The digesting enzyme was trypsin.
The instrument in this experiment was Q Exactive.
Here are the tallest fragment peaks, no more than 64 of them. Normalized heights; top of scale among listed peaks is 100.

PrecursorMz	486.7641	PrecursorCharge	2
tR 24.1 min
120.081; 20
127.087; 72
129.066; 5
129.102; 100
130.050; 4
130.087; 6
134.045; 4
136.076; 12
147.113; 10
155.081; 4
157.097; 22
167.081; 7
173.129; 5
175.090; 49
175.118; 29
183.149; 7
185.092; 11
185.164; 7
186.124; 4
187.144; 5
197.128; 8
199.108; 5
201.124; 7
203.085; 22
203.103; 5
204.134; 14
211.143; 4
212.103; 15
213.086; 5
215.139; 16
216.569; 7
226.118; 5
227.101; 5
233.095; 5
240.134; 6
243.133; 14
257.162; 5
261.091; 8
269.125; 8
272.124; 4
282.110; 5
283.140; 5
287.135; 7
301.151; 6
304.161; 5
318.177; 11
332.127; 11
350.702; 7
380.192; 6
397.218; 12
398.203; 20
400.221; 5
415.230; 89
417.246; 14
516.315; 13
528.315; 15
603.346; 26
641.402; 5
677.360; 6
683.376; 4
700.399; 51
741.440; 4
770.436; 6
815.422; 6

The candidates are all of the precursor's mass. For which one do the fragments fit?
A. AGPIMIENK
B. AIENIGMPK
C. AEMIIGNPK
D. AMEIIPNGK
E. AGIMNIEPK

Candidate D. The counts of b and y ions that match are 3 for A, 1 for B, 5 for C, 9 for D and 2 for E.

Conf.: firm
Assigned peaks:
- 147.113: y1
- 204.134: y2
- 318.177: y3
- 415.230: y4
- 528.315: y5
- 641.402: y6
- 770.436: y7
- 203.085: b2
- 332.127: b3
- 129.102: y1-H2O
- 130.087: y1-NH3
- 186.124: y2-H2O
- 301.151: y3-NH3
- 397.218: y4-H2O
- 398.203: y4-NH3
- 175.090: a2
- 269.125: PNG internal